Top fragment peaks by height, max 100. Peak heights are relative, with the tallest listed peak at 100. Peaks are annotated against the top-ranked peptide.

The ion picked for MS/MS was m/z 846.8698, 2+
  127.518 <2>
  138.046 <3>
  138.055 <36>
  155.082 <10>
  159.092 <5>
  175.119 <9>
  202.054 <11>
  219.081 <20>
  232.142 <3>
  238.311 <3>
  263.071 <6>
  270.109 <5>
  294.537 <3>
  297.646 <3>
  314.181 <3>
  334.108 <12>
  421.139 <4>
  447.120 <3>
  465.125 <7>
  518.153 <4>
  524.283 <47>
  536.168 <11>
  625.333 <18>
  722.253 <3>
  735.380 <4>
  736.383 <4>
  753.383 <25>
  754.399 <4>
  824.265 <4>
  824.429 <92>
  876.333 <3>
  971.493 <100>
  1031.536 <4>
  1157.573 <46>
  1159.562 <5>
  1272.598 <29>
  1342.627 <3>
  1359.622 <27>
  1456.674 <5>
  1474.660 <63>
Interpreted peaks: no assignments
ID: none found
Precursor neutral mass: 1691.725 Da

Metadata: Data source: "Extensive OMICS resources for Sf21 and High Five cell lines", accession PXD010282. The study's record names Spodoptera frugiperda and Trichoplusia ni. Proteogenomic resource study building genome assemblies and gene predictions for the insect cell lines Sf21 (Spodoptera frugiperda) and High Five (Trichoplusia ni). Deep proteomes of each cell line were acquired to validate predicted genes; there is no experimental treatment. Enzymatic digestion was performed using trypsin. The software merged each recognised isotope cluster into one peak at charge 1.